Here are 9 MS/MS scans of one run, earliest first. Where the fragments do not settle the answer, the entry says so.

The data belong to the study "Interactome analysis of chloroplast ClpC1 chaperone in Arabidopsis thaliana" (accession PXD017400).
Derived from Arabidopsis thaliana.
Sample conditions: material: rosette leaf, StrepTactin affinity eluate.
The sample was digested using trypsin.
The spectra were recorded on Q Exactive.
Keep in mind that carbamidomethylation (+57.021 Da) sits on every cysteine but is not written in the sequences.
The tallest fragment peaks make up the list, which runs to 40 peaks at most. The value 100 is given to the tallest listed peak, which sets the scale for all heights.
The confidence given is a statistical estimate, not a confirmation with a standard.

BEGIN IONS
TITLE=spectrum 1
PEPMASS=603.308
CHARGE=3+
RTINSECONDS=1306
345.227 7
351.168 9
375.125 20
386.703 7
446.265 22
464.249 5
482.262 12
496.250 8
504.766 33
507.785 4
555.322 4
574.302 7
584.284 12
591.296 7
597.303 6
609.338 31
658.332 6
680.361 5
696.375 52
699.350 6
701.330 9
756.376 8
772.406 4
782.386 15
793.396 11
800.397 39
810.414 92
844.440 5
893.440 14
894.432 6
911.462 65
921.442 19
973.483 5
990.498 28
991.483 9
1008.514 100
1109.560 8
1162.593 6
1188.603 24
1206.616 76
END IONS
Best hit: CAEK[Methyl]VPTPTNSYTGIR - 0.50; CAE[Methyl]KVPTPTNSYTGIR - 0.40
The doubt is over which residue is modified.
Ion assignments (first sequence):
m/z 345.227: y3
m/z 446.265: y4
m/z 496.250: y9-NH3++
m/z 504.766: y9++
m/z 584.284: b5-H2O
m/z 591.296: b11-H2O++
m/z 597.303: precursor-H2O+++
m/z 609.338: y5
m/z 696.375: y6
m/z 699.350: b6
m/z 772.406: a7
m/z 782.386: b7-H2O
m/z 793.396: y7-NH3
m/z 800.397: b7
m/z 810.414: y7
m/z 893.440: y8-H2O
m/z 894.432: y8-NH3
m/z 911.462: y8
m/z 990.498: y9-H2O
m/z 991.483: y9-NH3
m/z 1008.514: y9
m/z 1109.560: y10
m/z 1188.603: y11-H2O
m/z 1206.616: y11

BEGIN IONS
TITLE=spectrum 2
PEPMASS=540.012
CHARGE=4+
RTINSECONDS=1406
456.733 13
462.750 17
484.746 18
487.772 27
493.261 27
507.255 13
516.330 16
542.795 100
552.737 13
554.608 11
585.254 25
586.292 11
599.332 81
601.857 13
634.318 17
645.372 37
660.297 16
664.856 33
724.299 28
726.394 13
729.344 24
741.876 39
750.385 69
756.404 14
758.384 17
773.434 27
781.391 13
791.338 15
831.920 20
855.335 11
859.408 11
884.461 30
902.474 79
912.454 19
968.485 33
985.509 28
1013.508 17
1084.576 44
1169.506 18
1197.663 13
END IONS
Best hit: LPSYKGDNIN[Deamidated]GDTFDEKSR - 0.40
Ion assignments:
m/z 585.254: y10++
m/z 634.318: y5
m/z 781.391: y6
m/z 1169.506: y10

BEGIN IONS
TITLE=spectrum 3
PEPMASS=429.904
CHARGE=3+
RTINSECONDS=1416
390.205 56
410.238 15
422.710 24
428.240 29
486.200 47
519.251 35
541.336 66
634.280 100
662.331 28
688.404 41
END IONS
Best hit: KAIDLIDEAGSR - 0.90
Mods: none; Formula: C54H94N16O20; Cleavage: one end was not made by the enzyme
Ion assignments:
m/z 390.205: y4
m/z 410.238: b4-H2O
m/z 519.251: y5
m/z 541.336: b5
m/z 634.280: y6

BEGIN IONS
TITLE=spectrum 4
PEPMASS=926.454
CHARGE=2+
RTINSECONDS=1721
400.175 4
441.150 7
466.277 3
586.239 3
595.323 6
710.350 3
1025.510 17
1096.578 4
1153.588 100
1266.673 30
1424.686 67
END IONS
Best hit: QAEAADLLYKANMNGGSV - 0.60
Ion assignments:
m/z 400.175: b4
m/z 586.239: b6
m/z 710.350: b13++
m/z 1153.588: y11
m/z 1266.673: y12

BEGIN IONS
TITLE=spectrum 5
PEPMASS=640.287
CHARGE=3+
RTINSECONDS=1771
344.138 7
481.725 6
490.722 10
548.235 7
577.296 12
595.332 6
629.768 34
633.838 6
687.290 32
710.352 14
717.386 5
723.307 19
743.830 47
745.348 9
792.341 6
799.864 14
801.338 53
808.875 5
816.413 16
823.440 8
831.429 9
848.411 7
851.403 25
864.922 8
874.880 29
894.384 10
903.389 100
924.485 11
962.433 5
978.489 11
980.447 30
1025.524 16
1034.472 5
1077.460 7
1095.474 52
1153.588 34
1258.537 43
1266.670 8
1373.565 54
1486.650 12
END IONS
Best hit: IGFDLDYDEKD[Dehydrated]SSYNR - 0.60; IGFDLDYDEKDS[Dehydrated]SYNR - 0.10; IGFDLDYDEKDSS[Dehydrated]YNR - 0.10
The doubt is over which residue is modified.
Ion assignments (first sequence):
m/z 481.725: y8-H2O++
m/z 490.722: y8++
m/z 548.235: y9++
m/z 629.768: y10++
m/z 687.290: y11++
m/z 723.307: y6
m/z 743.830: y12++
m/z 792.341: y13-H2O++
m/z 801.338: y13++
m/z 851.403: y7
m/z 874.880: y14++
m/z 894.384: y15-H2O++
m/z 903.389: y15++
m/z 962.433: y8-H2O
m/z 980.447: y8
m/z 1077.460: y9-H2O
m/z 1095.474: y9
m/z 1258.537: y10
m/z 1373.565: y11
m/z 1486.650: y12

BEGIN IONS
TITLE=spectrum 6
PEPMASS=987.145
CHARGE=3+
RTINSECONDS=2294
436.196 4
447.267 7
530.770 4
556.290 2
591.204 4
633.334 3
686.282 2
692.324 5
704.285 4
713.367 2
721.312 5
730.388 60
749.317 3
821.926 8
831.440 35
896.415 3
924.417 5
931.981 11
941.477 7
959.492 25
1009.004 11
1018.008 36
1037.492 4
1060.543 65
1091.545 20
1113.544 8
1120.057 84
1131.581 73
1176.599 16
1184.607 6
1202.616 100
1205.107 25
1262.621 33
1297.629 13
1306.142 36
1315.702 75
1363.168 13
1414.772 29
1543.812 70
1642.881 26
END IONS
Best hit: AYNSN[Deamidated]GLGFGDGYVEVLAATQTPGESGKR - 0.98
Mods: deamidation on N5; Formula: C128H195N35O46
Ion assignments:
m/z 447.267: y4
m/z 530.770: y10++
m/z 591.204: b6-NH3
m/z 633.334: y6
m/z 704.285: b7-NH3
m/z 713.367: y7-NH3
m/z 721.312: b7
m/z 730.388: y7
m/z 831.440: y8
m/z 931.981: y18++
m/z 941.477: y9-H2O
m/z 959.492: y9
m/z 1009.004: y20-H2O++
m/z 1018.008: y20++
m/z 1060.543: y10
m/z 1091.545: y21++
m/z 1120.057: y22++
m/z 1131.581: y11
m/z 1176.599: y23++
m/z 1184.607: y12-H2O
m/z 1202.616: y12
m/z 1205.107: y24++
m/z 1262.621: y25++
m/z 1297.629: y26-NH3++
m/z 1306.142: y26++
m/z 1315.702: y13
m/z 1363.168: y27++
m/z 1414.772: y14
m/z 1543.812: y15
m/z 1642.881: y16

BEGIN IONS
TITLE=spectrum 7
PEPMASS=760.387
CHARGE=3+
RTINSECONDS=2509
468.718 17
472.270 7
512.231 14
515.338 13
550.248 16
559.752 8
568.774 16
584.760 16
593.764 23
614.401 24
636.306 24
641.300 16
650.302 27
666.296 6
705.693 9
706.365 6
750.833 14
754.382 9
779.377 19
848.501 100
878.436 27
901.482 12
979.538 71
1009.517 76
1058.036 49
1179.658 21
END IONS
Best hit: YPSEHRDVDSLMSFVNLLR as its M+1 isotope - 0.99
Mods: none; Formula: C100H156N28O31S
Ion assignments:
m/z 515.338: y4
m/z 550.248: b9++
m/z 584.760: b10-H2O++
m/z 593.764: b10++
m/z 614.401: y5
m/z 641.300: b11-H2O++
m/z 650.302: b11++
m/z 705.693: y18+++
m/z 750.833: b13-NH3++
m/z 754.382: precursor-NH3+++
m/z 848.501: y7
m/z 901.482: y15++
m/z 979.538: y8
m/z 1009.517: y17++
m/z 1058.036: y18++
m/z 1179.658: y10

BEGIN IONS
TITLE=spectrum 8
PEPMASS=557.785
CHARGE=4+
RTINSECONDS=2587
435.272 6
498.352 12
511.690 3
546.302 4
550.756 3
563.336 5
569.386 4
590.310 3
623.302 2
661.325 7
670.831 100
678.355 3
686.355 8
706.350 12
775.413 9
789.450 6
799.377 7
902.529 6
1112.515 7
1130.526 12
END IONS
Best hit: VLQTFNNAPIPSFPDQLFR + an aluminium ion in place of three protons (+23.958 Da) (site open) - 0.40
Ion assignments:
m/z 435.272: y3
m/z 546.302: y4-NH3
m/z 563.336: y4
m/z 670.831: y11++
m/z 686.355: b6-NH3
m/z 706.350: y12++
m/z 799.377: y6
m/z 1112.515: y9-H2O
m/z 1130.526: y9

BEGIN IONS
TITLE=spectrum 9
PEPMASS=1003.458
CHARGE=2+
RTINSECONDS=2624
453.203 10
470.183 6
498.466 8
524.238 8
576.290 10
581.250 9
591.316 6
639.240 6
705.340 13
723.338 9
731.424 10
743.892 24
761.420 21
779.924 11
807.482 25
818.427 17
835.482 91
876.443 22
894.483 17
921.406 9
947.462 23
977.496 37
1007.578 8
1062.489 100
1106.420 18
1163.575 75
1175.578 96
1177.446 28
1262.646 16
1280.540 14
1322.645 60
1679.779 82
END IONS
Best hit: YYGGNEFIDEIENLCR[Methyl] - 0.60; YYGGNEFIDEIE[Methyl]NLCR - 0.25
The doubt is over which residue is modified.
Ion assignments (first sequence):
m/z 576.290: y4
m/z 705.340: y5
m/z 818.427: y6
m/z 947.462: y7
m/z 1062.489: y8
m/z 1175.578: y9
m/z 1322.645: y10
m/z 1679.779: y14